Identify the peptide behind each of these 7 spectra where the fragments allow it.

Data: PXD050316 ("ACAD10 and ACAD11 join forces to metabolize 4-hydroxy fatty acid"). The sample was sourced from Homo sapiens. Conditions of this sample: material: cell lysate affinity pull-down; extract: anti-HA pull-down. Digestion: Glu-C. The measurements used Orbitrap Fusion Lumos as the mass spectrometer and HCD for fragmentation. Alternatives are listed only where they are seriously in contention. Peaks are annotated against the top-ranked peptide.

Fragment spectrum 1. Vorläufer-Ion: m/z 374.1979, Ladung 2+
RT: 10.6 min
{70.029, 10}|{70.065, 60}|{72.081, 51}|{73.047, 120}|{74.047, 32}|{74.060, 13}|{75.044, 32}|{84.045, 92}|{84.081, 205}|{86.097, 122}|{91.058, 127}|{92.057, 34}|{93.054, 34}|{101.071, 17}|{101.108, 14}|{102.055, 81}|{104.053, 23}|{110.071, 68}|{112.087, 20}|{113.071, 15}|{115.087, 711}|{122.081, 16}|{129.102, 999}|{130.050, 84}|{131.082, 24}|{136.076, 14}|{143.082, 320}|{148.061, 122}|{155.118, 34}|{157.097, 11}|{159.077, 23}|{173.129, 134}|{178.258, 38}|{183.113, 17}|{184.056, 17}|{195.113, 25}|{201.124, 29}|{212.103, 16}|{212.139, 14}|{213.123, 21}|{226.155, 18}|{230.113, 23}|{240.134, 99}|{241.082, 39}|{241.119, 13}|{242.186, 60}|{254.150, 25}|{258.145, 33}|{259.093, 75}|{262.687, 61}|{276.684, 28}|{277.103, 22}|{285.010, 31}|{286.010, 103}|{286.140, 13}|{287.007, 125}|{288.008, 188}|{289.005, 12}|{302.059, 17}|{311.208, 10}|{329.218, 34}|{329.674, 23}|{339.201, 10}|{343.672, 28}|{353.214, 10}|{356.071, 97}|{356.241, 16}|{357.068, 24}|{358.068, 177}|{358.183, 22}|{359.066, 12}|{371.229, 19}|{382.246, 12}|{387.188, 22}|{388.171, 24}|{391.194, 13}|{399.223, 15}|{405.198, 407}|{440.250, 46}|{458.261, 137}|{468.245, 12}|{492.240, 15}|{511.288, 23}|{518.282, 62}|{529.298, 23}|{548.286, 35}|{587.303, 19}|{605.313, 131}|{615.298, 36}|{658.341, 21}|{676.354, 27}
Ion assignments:
84.045 → imm. E-H2O
84.081 → imm. K-NH3
86.097 → imm. L/I
101.108 → imm. K
102.055 → imm. E
115.087 → a2
130.050 → y1-H2O
143.082 → b2
148.061 → y1
212.103 → b3-H2O
230.113 → b3
259.093 → y2-H2O
277.103 → y2
311.208 → internal SIK-H2O
329.218 → internal SIK
329.674 → y6-H2O++
371.229 → internal IKE
387.188 → y3-H2O
388.171 → y3-NH3
405.198 → y3
458.261 → internal SIKE
518.282 → y4
587.303 → y5-H2O
605.313 → y5
658.341 → y6-H2O
676.354 → y6
Putative peptide: AASIKEE
Reliability: almost certain
Formula: C31H54N8O13; Precursor error: +0.3 ppm; Order not shown by the fragments: none

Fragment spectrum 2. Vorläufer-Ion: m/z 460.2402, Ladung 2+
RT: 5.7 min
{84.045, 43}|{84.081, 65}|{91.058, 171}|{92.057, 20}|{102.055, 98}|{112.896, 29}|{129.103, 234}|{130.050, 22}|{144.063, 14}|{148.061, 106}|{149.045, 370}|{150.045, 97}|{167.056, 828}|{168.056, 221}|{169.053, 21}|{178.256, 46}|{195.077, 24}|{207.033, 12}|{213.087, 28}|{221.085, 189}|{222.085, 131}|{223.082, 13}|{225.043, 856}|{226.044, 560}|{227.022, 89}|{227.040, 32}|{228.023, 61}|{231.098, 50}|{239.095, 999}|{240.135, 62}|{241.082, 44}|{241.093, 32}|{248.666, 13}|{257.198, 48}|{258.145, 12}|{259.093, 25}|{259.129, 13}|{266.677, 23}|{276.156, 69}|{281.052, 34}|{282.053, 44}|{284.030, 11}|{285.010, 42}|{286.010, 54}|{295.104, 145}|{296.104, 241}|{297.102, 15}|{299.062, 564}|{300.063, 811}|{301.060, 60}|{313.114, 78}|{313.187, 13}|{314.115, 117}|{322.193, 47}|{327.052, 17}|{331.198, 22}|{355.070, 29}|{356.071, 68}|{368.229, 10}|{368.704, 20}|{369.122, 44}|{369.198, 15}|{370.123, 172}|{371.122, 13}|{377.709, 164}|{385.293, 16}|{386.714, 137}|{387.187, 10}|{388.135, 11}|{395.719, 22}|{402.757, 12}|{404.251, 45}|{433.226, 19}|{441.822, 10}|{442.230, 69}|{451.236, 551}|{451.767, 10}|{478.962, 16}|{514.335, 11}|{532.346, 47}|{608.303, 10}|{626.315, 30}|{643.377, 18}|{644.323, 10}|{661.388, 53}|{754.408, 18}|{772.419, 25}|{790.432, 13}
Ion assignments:
84.045 → imm. E-H2O
84.081 → imm. K-NH3
102.055 → a1
130.050 → y1-H2O
148.061 → y1
231.098 → a2
241.082 → b2-H2O
258.145 → y2-H2O
259.093 → b2
259.129 → y2-NH3
266.677 → y4++
276.156 → y2
322.193 → y5-H2O++
331.198 → y5++
370.123 → b3-H2O
377.709 → b6-H2O++
386.714 → b6++
388.135 → b3
395.719 → y6++
404.251 → y3
451.236 → prec-H2O++
514.335 → y4-H2O
532.346 → y4
626.315 → b5-H2O
643.377 → y5-H2O
644.323 → b5
661.388 → y5
754.408 → b6-H2O
772.419 → b6
790.432 → y6
Putative peptide: EEEKKKE
Reliability: almost certain
Formula: C38H66N10O16; Precursor error: +0.0 ppm; Order not shown by the fragments: none

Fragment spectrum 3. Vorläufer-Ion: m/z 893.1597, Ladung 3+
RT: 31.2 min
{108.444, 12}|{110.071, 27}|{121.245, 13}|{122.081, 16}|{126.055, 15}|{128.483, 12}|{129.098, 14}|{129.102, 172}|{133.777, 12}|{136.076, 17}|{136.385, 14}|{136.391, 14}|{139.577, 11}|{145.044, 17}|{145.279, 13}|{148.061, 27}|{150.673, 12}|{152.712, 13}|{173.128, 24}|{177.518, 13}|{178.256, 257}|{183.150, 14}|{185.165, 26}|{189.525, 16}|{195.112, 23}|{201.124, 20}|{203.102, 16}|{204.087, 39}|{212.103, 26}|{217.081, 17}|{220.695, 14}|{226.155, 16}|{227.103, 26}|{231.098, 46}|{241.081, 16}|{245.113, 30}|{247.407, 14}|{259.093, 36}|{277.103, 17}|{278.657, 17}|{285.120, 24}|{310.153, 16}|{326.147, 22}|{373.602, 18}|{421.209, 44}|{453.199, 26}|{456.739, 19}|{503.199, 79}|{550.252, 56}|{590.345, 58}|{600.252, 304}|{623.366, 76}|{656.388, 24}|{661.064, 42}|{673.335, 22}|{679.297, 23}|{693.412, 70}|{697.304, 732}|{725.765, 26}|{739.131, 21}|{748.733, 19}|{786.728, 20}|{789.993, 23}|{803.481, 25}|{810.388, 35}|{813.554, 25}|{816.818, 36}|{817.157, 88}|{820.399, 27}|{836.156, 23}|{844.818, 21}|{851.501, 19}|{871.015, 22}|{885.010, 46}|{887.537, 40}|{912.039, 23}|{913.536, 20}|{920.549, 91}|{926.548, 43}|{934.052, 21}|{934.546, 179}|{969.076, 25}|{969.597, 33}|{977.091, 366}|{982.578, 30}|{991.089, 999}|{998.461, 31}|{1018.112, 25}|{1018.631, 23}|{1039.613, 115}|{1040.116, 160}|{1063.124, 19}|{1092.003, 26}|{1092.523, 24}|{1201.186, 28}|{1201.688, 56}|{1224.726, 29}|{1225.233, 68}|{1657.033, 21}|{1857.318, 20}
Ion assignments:
136.076 → imm. Y
148.061 → y1
173.128 → internal IS-CO
195.112 → internal PP
201.124 → internal IS
226.155 → internal KP
227.103 → internal PE
259.093 → y2-H2O
277.103 → y2
421.209 → internal PPPE
453.199 → internal PPEE
503.199 → y4
550.252 → internal PPPEE
600.252 → y5
679.297 → y6-H2O
697.304 → y6
803.481 → b15++
810.388 → y7
885.010 → b16++
934.546 → b17++
982.578 → b18-NH3++
991.089 → b18++
1039.613 → b19++
1040.116 → b19++ isotope
1201.186 → b22++
1201.688 → b22++ isotope
Putative peptide: RTISKPKGSVRAPQVYVLPPPEEE
Reliability: highly likely
Formula: C120H197N33O36; Precursor error: -1.0 ppm; Order not shown by the fragments: R1-V15, P21-E22

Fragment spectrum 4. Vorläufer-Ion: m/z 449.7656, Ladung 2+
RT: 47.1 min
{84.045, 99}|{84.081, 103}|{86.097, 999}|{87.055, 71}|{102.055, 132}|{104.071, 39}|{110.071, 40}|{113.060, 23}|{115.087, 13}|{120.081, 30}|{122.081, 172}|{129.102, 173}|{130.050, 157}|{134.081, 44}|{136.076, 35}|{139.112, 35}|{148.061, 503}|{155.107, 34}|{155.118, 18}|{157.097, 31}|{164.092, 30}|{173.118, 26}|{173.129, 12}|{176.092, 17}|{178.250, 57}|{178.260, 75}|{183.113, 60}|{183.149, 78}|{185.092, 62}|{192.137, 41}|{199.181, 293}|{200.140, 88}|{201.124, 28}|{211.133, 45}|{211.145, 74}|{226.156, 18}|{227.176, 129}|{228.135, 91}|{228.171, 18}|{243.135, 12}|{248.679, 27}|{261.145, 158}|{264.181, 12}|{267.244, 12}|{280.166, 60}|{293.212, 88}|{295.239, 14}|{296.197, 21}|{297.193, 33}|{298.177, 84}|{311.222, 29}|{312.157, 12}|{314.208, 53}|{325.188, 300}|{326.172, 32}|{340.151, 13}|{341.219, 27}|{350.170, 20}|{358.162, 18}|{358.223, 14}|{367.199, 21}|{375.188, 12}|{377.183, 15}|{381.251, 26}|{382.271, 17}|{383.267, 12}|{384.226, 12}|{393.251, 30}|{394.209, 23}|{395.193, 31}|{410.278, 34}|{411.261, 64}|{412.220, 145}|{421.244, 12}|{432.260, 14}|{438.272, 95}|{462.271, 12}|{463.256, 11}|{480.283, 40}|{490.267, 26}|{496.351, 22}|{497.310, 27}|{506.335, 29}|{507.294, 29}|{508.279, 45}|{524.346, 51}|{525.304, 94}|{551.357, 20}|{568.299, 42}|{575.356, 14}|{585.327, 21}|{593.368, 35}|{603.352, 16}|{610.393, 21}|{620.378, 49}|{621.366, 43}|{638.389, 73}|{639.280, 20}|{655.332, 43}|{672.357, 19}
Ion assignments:
84.045 → imm. E-H2O
86.097 → imm. L/I
87.055 → imm. N
102.055 → imm. E
130.050 → y1-H2O
148.061 → y1
157.097 → internal SP-CO
173.129 → internal LS-CO
183.113 → internal LS-H2O
183.149 → internal PL-CO
185.092 → internal SP
199.181 → a2
200.140 → internal LN-CO
201.124 → internal LS
211.145 → internal PL
227.176 → b2
228.135 → internal LN
243.135 → y2-H2O
261.145 → y2
280.166 → internal LSP-H2O
296.197 → b3-H2O
298.177 → internal LSP
314.208 → b3
325.188 → internal PLN
341.219 → internal LNL
358.162 → y3-NH3
375.188 → y3
383.267 → a4
393.251 → b4-H2O
411.261 → b4
412.220 → internal SPLN
438.272 → internal PLNL
496.351 → a5
506.335 → b5-H2O
524.346 → b5
568.299 → y5-NH3
585.327 → y5
610.393 → a6
620.378 → b6-H2O
621.366 → b6-NH3
638.389 → b6
655.332 → y6-NH3
672.357 → y6
Putative peptide: LLSPLNLE
Reliability: highly likely
Formula: C41H71N9O13; Precursor error: -0.5 ppm; Order not shown by the fragments: none

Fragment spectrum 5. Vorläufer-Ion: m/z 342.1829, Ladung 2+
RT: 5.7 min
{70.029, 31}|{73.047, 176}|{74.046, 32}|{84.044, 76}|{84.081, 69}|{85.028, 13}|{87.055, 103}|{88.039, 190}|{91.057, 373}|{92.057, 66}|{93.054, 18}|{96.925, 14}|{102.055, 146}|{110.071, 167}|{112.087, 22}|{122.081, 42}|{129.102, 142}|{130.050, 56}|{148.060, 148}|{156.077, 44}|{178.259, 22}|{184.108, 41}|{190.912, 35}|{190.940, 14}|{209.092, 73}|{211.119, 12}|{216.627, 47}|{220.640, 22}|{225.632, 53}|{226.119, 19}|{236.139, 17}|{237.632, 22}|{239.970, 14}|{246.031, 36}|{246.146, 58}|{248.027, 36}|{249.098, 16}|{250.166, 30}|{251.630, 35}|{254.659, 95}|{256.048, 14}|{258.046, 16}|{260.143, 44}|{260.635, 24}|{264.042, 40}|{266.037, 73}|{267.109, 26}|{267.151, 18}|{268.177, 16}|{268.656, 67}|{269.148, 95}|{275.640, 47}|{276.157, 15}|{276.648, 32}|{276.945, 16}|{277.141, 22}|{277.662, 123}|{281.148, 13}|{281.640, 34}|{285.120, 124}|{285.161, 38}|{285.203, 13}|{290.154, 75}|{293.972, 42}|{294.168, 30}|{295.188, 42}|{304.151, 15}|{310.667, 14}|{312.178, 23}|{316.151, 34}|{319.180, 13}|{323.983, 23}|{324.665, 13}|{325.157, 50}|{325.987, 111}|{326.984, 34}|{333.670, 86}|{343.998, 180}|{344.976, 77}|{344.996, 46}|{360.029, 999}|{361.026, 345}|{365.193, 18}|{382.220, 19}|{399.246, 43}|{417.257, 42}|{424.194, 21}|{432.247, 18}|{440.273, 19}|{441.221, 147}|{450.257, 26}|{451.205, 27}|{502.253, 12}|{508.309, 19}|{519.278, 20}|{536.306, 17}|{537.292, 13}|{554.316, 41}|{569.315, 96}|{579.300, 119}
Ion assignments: nothing assigned
Putative peptide: no peptide assigned

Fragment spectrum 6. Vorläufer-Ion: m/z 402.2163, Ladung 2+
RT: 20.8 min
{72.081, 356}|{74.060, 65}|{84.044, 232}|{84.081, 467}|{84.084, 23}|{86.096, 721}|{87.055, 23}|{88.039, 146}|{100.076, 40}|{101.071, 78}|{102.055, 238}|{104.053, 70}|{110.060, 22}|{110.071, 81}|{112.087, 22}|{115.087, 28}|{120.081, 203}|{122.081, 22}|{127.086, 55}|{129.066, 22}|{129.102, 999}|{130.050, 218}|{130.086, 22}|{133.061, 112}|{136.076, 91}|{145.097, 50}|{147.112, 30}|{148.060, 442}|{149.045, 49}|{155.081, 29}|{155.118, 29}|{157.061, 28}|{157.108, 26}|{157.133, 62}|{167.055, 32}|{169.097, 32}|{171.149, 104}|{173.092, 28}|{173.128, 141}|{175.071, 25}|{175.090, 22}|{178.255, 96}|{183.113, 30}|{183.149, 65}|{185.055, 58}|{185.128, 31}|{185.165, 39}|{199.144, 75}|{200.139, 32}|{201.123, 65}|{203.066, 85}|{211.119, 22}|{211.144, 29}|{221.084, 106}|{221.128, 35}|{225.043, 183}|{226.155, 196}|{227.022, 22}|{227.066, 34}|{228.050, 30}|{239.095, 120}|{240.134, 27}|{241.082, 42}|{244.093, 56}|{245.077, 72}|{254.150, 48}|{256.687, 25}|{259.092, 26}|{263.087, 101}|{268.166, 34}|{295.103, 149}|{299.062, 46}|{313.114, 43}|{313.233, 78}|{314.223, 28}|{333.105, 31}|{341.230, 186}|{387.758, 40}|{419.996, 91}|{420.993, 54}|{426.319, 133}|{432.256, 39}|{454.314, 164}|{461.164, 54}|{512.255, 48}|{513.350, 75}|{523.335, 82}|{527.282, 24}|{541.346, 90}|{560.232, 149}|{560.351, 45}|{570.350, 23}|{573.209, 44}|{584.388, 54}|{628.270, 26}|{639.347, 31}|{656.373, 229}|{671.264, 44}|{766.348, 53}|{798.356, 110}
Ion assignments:
84.044 → imm. E-H2O
86.096 → imm. L/I
88.039 → imm. D
102.055 → imm. E
112.087 → imm. R-NH3
130.050 → y1-H2O
148.060 → y1
211.119 → b2-NH3
245.077 → y2-H2O
263.087 → y2
313.233 → a3
341.230 → b3
426.319 → a4
454.314 → b4
513.350 → a5
523.335 → b5-H2O
541.346 → b5
639.347 → b6-NH3
656.373 → b6
Putative peptide: RALLSDE
Reliability: more likely than not

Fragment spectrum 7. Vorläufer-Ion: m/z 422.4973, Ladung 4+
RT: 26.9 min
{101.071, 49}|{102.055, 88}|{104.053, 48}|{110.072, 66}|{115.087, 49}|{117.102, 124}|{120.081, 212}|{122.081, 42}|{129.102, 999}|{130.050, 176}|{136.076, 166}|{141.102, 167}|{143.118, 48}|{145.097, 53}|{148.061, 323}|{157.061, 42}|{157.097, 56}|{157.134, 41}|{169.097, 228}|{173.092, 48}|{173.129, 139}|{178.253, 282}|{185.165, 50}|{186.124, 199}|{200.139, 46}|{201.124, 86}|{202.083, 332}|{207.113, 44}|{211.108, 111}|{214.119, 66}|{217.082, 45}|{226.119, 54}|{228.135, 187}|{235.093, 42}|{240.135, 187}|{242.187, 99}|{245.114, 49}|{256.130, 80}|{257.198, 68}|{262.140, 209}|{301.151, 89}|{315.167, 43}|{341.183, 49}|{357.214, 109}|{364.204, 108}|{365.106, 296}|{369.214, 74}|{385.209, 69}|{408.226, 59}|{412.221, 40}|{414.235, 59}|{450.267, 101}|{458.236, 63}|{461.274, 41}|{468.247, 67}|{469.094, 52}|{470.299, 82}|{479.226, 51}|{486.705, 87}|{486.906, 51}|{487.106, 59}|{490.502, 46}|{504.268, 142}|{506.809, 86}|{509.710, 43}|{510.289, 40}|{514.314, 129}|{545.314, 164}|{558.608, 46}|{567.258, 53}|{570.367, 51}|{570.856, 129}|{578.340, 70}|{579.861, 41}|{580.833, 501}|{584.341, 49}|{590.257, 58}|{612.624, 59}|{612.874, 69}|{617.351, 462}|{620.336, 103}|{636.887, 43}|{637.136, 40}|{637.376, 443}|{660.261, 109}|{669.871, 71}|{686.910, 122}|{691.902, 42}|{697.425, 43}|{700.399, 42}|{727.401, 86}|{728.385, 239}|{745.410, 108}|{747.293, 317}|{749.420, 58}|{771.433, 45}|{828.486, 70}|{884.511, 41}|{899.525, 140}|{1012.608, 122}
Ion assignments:
104.053 → imm. M
173.129 → a2
201.124 → b2
245.114 → y2-NH3
262.140 → y2
315.167 → b3
414.235 → b4
461.274 → y4
510.289 → b5-NH3
545.314 → y10++
578.340 → b11++
580.833 → y11++
637.376 → y12++
686.910 → y13++
Putative peptide: LSNVLAAMRKAAAKKD
Reliability: almost certain
Formula: C72H131N23O21S; Precursor error: -0.6 ppm; Order not shown by the fragments: L1-S2, A7-A11, A13-K14, K15-D16